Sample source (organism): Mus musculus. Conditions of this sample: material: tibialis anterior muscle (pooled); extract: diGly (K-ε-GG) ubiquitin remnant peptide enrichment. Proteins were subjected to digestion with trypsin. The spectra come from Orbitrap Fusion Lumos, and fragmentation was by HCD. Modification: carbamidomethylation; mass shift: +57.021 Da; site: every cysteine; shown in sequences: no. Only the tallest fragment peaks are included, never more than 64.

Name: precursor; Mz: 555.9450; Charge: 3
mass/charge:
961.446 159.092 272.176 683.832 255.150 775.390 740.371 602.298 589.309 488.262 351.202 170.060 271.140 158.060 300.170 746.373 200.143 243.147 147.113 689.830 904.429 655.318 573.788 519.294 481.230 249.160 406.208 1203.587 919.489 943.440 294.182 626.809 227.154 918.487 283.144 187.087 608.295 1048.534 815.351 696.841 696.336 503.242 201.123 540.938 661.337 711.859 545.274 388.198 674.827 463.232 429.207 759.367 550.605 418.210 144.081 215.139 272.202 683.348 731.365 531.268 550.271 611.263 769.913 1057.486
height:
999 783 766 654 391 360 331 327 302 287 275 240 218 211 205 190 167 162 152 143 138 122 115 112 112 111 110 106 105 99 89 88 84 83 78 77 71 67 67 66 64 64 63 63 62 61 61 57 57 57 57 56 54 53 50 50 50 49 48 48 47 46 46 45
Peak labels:
961.446	y8
159.092	W immonium
272.176	a2
683.832	y10^2
775.390	y6
740.371	y11^2
602.298	y9^2
589.309	y5
488.262	y4
351.202	y3
300.170	b2
147.113	y1
904.429	y7
519.294	int. LYK[GG]
481.230	y8^2
406.208	int. YK[GG]
1203.587	y9
943.440	y8-H2O
294.182	y2
388.198	y6^2
674.827	y10-H2O^2
463.232	b3
429.207	int. K[GG]GE
550.605	prec-NH3^3 isotope
731.365	y11-H2O^2
550.271	prec-NH3^3
Call: WLYK[GG]GEWTHGFK
Match probability: 99%
Modifications: a diglycine remnant of ubiquitin on K4 | Monoisotopic mass: 1664.8100 Da | Mass error: +1.9 ppm | Share of listed intensity explained: 63% | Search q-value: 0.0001 | From protein: Junctophilin-2 (Jph2, Q9ET78) | Species: Mus musculus | Residues whose order the peaks leave open: none